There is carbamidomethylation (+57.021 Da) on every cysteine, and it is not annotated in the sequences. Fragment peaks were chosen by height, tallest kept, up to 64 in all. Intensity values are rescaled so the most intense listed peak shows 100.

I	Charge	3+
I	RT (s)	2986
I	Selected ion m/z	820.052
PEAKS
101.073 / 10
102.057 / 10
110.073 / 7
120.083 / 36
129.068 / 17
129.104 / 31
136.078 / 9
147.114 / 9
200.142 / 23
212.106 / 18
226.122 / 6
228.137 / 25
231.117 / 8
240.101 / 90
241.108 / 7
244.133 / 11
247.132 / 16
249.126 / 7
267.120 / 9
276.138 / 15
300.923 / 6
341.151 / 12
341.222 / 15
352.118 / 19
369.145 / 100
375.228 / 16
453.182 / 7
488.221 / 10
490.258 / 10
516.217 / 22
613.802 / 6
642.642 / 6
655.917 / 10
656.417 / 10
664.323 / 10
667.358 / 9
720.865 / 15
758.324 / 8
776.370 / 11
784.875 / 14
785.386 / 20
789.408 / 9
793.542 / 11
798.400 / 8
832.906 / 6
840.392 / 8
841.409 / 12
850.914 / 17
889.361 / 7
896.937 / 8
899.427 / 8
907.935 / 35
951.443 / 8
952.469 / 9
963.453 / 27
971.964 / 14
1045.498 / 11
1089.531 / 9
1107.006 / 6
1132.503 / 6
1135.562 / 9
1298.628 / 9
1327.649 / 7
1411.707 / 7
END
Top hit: [-17.0265]-QQEFQNMELTHHYGEIDKLD
How sure: firm
PTMs: cyclisation to pyroglutamate on the N-terminus
Formula: C107H156N28O37S
Theoretical neutral mass: 2457.0907 Da
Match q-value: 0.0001
Protein's organism: Carnobacterium divergens
Order not shown by the fragments: Q1-Q2, G14-I16, L19-D20
Interpreted peaks:
101.07,Q immonium
102.06,E immonium
110.07,H immonium
120.08,F immonium
136.08,Y immonium
212.11,a2+
240.10,b2+
244.13,int. DK
247.13,y2+
276.14,int. FQ
341.15,a3+
352.12,b3-NH3+
369.15,b3+
375.23,y3+
488.22,a4+
490.26,y4+
516.22,b4+
613.80,y10++
664.32,y11++
720.87,y12++
758.32,b6+
785.39,y13++
789.41,y7+
850.91,y14++
889.36,b7+
899.43,y15-NH3++
907.94,y15++
952.47,y8+
963.45,y16-NH3++
971.96,y16++
1045.50,y17++
1089.53,y9+
1327.65,y11+

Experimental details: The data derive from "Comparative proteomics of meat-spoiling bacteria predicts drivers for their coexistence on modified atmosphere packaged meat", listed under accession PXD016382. The proteins had been digested by trypsin. Instrument: Q Exactive HF-X; fragmentation: HCD.